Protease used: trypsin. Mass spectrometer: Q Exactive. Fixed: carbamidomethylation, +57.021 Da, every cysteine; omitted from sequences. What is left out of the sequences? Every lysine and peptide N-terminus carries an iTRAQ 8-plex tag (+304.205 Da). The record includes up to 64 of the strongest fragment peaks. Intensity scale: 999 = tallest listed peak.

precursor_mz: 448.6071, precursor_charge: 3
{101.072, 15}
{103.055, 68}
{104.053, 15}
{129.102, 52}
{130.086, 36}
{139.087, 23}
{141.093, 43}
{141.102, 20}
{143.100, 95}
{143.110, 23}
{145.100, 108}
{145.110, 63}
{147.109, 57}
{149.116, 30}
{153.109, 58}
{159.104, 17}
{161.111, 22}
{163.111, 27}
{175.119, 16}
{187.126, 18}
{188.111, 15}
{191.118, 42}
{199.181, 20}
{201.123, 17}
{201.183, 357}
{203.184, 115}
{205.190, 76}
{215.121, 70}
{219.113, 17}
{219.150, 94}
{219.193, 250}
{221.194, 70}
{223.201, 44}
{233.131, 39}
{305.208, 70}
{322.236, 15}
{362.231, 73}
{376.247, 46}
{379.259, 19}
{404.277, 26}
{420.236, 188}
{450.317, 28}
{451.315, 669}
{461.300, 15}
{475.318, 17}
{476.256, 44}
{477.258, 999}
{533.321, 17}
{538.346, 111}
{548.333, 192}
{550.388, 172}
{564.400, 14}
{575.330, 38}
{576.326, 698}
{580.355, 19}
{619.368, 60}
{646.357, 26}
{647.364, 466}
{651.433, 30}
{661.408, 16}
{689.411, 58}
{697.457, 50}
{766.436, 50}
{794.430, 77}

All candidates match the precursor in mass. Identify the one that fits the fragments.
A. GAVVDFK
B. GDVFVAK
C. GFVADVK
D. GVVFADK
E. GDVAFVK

Candidate E: GDVAFVK. Totals of matched b and y ions: 2 for A, 4 for B, 4 for C, 3 for D and 8 for E.

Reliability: 99%
Assignments:
ion	m/z
int AF-CO	191.118
int AF	219.113
cleaved tag	305.208
b_1+	362.231
y_1+	451.315
b_2+	477.258
a_3+	548.333
y_2+	550.388
b_3+	576.326
a_4+	619.368
b_4+	647.364
y_3+	697.457
a_5+	766.436
b_5+	794.430